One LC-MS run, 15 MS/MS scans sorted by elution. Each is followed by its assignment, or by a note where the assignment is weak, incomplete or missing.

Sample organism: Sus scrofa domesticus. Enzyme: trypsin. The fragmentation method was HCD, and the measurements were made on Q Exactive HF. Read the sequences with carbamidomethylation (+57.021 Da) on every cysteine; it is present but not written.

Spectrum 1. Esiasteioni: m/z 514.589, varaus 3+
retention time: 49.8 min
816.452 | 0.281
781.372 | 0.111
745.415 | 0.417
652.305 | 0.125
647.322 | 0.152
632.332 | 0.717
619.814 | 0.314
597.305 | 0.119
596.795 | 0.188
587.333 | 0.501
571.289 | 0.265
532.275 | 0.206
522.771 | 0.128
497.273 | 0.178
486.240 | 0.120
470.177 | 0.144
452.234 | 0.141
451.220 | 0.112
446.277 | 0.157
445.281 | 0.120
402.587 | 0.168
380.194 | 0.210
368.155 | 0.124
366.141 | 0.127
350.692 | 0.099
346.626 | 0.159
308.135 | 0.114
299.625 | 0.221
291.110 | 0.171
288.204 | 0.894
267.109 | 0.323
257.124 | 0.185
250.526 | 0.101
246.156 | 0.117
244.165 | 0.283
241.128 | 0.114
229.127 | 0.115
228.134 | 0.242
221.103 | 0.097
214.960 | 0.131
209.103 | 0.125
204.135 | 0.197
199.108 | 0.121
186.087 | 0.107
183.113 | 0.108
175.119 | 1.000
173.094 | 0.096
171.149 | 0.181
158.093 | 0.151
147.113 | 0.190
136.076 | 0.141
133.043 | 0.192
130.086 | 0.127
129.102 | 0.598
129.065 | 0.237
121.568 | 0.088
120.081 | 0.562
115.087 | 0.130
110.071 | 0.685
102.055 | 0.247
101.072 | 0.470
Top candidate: HM[Oxidation]ANQQALGELSAR (85%)
Bonds covered: 8 of 13
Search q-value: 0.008
Interpreted peaks: Q immonium (101.072), E immonium (102.055), H immonium (110.071), y1-NH3+ (158.093), y1+ (175.119), b2-CH4SO+ (221.103), y2-NH3+ (229.127), y2+ (246.156), b5-NH3++ (291.110), b5++ (299.625), y4+ (446.277), b4+ (470.177), y6+ (632.332), y7+ (745.415), y8+ (816.452)

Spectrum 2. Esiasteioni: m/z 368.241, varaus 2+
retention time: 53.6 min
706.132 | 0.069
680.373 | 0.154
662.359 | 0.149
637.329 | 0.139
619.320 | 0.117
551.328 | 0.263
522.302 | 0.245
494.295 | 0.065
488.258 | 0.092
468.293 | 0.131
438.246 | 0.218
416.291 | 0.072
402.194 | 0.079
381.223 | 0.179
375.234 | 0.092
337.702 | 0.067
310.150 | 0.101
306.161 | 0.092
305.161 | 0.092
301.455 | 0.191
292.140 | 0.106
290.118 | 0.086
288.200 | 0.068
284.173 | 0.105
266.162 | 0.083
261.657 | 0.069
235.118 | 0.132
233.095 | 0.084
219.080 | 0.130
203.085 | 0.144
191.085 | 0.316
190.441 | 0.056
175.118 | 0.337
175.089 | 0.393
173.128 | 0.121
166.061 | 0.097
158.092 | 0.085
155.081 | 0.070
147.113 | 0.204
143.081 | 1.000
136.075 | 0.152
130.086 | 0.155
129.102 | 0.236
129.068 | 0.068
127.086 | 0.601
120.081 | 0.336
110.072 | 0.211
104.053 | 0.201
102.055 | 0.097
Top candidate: no peptide assigned
A peptide near this m/z would explain some peaks: SMAMELGPHK, charge 3, m/z 367.51; its peaks: y1+ (147.113), b2+ (219.080), y2+ (284.173), b3+ (290.118), y3+ (381.223), y4+ (438.246), y5+ (551.328), y6+ (680.373)

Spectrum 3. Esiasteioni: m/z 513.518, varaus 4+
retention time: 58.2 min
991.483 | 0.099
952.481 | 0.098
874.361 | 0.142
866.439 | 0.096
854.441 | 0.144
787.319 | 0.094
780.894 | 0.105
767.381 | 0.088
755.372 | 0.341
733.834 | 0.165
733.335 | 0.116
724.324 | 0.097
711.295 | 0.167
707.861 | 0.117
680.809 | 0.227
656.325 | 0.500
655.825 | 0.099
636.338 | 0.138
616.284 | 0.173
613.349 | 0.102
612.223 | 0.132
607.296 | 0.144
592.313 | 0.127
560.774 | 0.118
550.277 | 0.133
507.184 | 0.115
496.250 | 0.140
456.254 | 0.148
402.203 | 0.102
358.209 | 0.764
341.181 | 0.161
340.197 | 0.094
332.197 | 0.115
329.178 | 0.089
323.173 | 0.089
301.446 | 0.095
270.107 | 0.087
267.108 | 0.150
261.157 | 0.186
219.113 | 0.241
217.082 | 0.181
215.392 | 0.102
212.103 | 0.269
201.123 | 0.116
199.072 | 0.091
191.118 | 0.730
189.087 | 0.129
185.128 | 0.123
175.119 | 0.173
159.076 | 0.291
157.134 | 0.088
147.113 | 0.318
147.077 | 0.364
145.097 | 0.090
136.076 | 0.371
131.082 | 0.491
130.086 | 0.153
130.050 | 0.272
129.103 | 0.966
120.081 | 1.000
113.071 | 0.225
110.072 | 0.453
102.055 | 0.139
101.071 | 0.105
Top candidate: FIPPARSDPGLNEEVPANK (60%)
Interpreted peaks: E immonium (102.055), F immonium (120.081), y1-H2O+ (129.103), y1-NH3+ (130.086), y2++ (131.082), y1+ (147.113), b2+ (261.157), internal DPG (270.107), y6++ (329.178), y3+ (332.197), b3-H2O+ (340.197), b3+ (358.209), b8-H2O+ (866.439), y18++ (952.481)

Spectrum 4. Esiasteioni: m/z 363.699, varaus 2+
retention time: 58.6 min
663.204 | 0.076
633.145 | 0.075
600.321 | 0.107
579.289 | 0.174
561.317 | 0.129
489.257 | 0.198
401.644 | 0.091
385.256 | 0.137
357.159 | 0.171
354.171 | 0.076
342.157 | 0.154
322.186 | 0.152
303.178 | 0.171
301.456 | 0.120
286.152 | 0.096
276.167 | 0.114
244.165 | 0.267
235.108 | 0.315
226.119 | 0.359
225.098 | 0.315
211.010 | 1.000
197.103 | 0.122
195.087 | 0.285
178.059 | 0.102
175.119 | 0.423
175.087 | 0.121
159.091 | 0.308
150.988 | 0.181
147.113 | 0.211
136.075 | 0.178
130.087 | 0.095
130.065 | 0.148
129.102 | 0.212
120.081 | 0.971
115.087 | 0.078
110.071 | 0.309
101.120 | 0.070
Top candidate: none found

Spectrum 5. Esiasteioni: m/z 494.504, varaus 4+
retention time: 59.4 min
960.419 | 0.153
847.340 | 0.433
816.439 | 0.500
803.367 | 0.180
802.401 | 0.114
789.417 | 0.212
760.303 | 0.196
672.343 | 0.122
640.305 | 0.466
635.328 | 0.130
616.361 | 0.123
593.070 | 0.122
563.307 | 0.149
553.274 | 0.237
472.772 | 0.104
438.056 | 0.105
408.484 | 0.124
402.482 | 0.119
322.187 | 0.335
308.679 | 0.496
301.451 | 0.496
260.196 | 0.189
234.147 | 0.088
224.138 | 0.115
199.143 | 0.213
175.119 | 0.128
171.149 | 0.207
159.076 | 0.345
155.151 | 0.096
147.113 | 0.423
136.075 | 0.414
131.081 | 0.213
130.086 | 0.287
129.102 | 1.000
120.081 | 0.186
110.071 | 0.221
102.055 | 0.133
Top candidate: ASETREEDLKAENEILK (99%)
Bonds covered: 9 of 16
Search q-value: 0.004
Interpreted peaks: E immonium (102.055), y1-H2O+ (129.102), y1-NH3+ (130.086), a2+ (131.081), y1+ (147.113), b2+ (159.076), y2+ (260.196), y8++ (472.772), y14+++ (563.307), y5+ (616.361), y16+++ (635.328), b7+ (803.367), y7+ (816.439)

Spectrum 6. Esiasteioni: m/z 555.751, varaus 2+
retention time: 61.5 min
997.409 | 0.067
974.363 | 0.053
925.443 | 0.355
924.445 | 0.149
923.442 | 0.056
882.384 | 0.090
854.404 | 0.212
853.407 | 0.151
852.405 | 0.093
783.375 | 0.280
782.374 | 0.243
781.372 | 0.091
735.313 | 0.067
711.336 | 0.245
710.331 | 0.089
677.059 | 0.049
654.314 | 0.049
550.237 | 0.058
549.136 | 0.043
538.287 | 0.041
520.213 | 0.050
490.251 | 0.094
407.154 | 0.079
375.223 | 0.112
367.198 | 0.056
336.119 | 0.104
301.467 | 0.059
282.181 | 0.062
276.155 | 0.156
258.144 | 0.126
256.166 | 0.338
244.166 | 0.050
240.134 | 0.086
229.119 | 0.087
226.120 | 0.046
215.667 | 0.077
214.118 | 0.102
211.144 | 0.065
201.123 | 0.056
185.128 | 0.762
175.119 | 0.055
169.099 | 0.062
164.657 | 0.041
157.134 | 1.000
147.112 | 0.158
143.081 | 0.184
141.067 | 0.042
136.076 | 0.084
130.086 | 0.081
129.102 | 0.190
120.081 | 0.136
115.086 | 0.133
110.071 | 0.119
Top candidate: LDFNTDEEK (90%)
Bonds covered: 5 of 8
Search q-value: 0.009
Interpreted peaks: F immonium (120.081), y1-H2O+ (129.102), y1-NH3+ (130.086), y1+ (147.112), a2+ (201.123), b2+ (229.119), y2-H2O+ (258.144), y2+ (276.155), y6+ (735.313), y7+ (882.384), y8+ (997.409)
Probable second peptide in the scan: ALAAAGYDVEK, charge 2, m/z 554.29; its peaks: b2+ (185.128), b3+ (256.166), y3+ (375.223), y4+ (490.251), y6+ (710.331), y7+ (781.372), y8+ (852.405), y9+ (923.442)

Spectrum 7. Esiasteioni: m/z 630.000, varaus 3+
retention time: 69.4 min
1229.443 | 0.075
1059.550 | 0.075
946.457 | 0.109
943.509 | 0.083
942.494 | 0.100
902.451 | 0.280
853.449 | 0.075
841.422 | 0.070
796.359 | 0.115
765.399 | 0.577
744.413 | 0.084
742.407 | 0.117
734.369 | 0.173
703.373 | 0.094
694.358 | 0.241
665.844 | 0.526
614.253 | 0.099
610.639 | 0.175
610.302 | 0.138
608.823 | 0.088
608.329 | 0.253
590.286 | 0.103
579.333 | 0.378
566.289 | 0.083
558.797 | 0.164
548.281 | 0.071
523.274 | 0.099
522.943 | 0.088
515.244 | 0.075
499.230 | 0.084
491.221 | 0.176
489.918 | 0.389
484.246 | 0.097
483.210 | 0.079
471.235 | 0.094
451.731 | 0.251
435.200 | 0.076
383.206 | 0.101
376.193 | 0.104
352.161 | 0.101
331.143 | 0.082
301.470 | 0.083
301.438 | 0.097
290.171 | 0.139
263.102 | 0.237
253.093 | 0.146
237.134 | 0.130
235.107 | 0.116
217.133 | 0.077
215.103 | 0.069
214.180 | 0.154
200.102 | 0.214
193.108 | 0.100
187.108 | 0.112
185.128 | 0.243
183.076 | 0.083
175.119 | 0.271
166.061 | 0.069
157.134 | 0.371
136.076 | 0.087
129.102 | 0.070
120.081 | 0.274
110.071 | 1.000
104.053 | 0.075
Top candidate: no peptide assigned

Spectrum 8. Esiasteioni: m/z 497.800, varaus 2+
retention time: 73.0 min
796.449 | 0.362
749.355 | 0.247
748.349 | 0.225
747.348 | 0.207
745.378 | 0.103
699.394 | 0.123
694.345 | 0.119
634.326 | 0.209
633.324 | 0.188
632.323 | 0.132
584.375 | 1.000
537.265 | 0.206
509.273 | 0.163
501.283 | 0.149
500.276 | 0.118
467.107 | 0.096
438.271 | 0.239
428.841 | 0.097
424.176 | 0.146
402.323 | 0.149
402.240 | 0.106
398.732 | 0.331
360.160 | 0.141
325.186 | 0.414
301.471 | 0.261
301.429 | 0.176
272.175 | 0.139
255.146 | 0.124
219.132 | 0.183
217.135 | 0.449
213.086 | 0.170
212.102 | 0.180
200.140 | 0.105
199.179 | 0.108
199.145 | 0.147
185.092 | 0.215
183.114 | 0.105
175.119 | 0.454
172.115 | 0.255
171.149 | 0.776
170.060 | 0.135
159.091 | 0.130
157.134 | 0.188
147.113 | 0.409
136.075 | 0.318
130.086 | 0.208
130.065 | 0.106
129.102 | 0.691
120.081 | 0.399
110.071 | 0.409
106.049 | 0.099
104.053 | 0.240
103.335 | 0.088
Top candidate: VVPDPNIIK (75%)
Interpreted peaks: y1-H2O+ (129.102), y1-NH3+ (130.086), y1+ (147.113), a2+ (171.149), b2+ (199.145), internal PNI (325.186), y7++ (398.732), internal PNII (438.271), internal PDPNI (537.265), y5+ (584.375), y6+ (699.394), y7+ (796.449)

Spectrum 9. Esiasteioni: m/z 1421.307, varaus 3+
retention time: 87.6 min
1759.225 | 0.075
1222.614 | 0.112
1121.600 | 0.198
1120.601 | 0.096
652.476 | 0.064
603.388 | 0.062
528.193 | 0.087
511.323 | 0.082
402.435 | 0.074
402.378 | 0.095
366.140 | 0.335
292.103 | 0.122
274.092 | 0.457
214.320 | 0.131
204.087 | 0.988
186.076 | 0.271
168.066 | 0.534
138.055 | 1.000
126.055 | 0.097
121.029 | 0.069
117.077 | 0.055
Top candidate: not identified

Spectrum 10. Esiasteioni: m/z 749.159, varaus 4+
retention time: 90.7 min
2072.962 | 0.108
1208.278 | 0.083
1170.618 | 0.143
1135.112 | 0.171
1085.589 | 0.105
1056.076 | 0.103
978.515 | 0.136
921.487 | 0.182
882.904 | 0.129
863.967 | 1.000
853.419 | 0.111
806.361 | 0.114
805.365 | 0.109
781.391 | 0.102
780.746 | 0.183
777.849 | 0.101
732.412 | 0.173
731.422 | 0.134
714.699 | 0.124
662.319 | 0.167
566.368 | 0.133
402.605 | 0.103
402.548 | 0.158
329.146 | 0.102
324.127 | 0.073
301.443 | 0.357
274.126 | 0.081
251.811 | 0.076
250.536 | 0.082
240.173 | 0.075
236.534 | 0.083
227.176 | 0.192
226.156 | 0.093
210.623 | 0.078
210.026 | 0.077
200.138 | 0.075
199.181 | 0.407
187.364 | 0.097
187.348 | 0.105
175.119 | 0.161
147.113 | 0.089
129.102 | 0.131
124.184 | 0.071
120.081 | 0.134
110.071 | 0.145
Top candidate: LLEAQVATGGVIDPVHSHRVPLAVACQR (90%)
Bonds covered: 7 of 27
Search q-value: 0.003
Interpreted peaks: H immonium (110.071), y1+ (175.119), a2+ (199.181), b2+ (227.176), internal EAQ (329.146), y22+++ (780.746), y15++ (863.967), y16++ (921.487), y19++ (1056.076), y21++ (1135.112), y22++ (1170.618)

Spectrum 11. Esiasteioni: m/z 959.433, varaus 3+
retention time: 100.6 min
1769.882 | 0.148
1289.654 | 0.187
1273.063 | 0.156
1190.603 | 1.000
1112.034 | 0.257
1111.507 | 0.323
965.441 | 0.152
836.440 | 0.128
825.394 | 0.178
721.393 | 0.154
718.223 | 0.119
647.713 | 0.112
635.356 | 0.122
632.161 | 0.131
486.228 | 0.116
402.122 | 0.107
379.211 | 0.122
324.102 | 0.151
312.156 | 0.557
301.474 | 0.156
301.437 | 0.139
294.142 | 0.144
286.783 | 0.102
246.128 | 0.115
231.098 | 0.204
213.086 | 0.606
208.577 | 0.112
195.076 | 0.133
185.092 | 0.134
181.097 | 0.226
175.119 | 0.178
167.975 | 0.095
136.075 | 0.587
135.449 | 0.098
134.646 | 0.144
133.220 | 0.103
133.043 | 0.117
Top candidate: no reliable match

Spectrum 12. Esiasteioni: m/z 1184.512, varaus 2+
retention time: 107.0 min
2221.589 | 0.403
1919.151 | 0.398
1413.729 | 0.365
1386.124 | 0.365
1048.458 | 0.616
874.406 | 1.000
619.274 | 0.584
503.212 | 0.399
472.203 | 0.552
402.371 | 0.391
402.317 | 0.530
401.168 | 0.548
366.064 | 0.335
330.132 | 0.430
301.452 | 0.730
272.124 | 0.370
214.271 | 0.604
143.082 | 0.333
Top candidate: unidentified

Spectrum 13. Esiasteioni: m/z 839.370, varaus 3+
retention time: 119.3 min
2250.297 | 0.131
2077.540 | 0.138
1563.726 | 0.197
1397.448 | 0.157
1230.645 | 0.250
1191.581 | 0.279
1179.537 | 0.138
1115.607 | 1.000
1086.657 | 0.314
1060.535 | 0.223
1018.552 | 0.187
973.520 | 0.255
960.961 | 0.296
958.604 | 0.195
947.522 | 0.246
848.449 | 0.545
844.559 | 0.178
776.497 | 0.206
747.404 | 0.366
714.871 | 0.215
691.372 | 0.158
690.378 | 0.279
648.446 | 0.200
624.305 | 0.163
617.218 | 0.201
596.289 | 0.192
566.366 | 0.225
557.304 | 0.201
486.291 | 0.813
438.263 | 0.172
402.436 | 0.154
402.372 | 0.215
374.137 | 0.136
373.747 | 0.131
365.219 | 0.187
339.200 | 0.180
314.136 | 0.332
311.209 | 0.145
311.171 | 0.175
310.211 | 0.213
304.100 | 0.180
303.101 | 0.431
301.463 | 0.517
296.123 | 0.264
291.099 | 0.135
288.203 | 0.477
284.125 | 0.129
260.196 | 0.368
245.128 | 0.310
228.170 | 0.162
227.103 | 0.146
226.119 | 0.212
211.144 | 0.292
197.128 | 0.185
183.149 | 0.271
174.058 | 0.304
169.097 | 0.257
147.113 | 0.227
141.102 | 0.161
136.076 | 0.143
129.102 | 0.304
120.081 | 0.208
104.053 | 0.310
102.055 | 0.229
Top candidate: DGMEYPFIGEGEPHVDGEPGDLR (50%)
Interpreted peaks: E immonium (102.055), M immonium (104.053), F immonium (120.081), Y immonium (136.076), y2+ (288.203), b3+ (304.100), y5+ (557.304), y11++ (596.289), y18++ (960.961), y11+ (1191.581), y15+ (1563.726)

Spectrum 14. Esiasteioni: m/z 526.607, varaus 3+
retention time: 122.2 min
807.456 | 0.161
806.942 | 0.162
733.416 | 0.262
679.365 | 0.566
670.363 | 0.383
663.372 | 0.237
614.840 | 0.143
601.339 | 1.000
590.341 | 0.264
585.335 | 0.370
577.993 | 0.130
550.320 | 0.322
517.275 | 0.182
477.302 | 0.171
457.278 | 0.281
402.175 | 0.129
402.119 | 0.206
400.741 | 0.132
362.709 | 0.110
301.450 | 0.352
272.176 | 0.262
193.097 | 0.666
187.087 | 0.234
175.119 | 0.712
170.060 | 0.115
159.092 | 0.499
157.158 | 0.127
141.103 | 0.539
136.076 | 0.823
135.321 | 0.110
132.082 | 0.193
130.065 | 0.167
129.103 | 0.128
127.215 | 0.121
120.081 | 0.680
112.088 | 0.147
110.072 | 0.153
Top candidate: GYEEWLLNEIRR (95%)
Bonds covered: 6 of 11
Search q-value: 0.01
Interpreted peaks: R-NH3 immonium (112.088), Y immonium (136.076), W immonium (159.092), y1+ (175.119), a2+ (193.097), y6++ (400.741), y7++ (457.278), y8++ (550.320), y9++ (614.840), y5-NH3+ (670.363), y10++ (679.365)

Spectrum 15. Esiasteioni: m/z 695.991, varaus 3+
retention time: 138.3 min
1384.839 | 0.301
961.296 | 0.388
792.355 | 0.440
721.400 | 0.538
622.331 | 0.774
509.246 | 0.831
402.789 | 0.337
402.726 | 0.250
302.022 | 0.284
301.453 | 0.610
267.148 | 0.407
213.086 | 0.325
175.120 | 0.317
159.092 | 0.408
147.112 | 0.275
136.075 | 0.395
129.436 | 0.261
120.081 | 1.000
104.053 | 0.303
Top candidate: CFIEEIPDETMVIGNYR (90%)
Bonds covered: 5 of 16
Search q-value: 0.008
Interpreted peaks: M immonium (104.053), F immonium (120.081), Y immonium (136.075), y1+ (175.120), internal PD (213.086), y4+ (509.246), y5+ (622.331), y6+ (721.400), b6+ (792.355)